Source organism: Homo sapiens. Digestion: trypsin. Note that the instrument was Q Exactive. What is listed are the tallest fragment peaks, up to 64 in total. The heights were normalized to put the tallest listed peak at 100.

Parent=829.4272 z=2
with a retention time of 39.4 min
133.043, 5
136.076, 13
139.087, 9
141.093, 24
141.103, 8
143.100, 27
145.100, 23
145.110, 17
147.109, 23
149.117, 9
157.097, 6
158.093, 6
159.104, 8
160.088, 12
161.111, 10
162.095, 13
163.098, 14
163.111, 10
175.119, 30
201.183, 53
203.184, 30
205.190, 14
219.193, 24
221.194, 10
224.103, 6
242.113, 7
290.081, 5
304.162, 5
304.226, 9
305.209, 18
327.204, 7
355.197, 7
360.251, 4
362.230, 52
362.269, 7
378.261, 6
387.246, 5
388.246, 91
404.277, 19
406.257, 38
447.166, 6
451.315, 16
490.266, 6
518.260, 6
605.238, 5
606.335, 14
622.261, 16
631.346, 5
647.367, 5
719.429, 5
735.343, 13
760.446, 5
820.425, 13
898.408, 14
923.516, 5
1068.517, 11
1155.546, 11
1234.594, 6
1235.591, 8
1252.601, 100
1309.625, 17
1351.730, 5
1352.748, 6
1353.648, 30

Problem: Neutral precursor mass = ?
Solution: With 1.00728 as the proton mass, (m/z − 1.00728) × 2 = 1656.840 Da.

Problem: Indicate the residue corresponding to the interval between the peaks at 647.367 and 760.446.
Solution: Observed 113.079, residue mass 113.084, matched to leucine or isoleucine (L/I).

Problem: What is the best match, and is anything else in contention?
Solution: (+304.21)-TPSGLYLGTC(+57.02)ER (confidence 0.99)

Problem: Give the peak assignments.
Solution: y1+ at 175.119; y2+ at 304.162; y5+ at 622.261; y6+ at 735.343; y7+ at 898.408; y9+ at 1068.517; y10+ at 1155.546; y11+ at 1252.601; b1+ at 406.257; b4+ at 647.367; b5+ at 760.446; b6+ at 923.516; y1-NH3+ at 158.093; y3-NH3+ at 447.166; y5-NH3+ at 605.238; y11-H2O+ at 1234.594; a1+ at 378.261; prec-H2O++ at 820.425; internal PSG-H2O at 224.103; internal PSG at 242.113; internal PSGL at 355.197; internal PSGLY at 518.260; internal PSGLYL at 631.346; imm(C(cam)) at 133.043; imm(Y) at 136.076; y11-H2O+ isotope at 1235.591